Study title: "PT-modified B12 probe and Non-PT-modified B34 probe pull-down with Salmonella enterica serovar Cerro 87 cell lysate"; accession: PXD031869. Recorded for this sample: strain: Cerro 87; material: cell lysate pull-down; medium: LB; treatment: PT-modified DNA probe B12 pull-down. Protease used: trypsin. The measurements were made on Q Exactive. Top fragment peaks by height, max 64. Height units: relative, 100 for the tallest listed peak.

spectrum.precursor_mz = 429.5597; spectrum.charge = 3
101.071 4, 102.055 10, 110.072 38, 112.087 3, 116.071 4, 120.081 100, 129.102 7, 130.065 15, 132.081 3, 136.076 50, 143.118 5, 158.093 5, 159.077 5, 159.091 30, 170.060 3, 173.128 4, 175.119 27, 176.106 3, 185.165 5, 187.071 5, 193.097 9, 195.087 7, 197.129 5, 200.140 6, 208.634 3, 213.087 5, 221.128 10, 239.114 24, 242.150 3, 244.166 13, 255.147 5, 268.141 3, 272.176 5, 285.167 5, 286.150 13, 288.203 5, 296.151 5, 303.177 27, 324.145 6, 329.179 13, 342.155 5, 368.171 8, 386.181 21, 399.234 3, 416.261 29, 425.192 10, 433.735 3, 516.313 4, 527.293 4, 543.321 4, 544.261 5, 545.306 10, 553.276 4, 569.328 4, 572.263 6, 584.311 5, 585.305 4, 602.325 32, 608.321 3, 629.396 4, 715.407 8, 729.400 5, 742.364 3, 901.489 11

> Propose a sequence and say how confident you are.
* FTHWLGEIQR - 0.99

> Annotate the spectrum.
101.071 -> imm(Q) | 102.055 -> imm(E) | 110.072 -> imm(H) | 112.087 -> imm(R-NH3) | 120.081 -> imm(F) | 158.093 -> y1-NH3 | 159.077 -> internal GE-CO | 159.091 -> imm(W) | 175.119 -> y1 | 187.071 -> internal GE | 208.634 -> y3++ | 221.128 -> a2 | 239.114 -> internal TH | 242.150 -> internal IQ | 285.167 -> y2-H2O | 286.150 -> y2-NH3 | 296.151 -> internal HW-CO | 303.177 -> y2 | 324.145 -> internal HW | 368.171 -> b3-H2O | 386.181 -> b3 | 399.234 -> y3-NH3 | 416.261 -> y3 | 425.192 -> internal THW | 527.293 -> y4-H2O | 545.306 -> y4 | 572.263 -> b4 | 584.311 -> y5-H2O | 585.305 -> y5-NH3 | 602.325 -> y5 | 715.407 -> y6 | 742.364 -> b6 | 901.489 -> y7

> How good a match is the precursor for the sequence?
We calculate m/z 429.5595, so the error is +0.4 ppm.

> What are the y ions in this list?
y1, y2, y3, y4, y5, y6 and y7.

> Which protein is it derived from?
ATP-dependent DNA helicase Rep (rep, Q9L6S1, Salmonella typhimurium), residues 456 to 465; it is shared, with other genes numbering 2.

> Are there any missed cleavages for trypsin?
None were missed.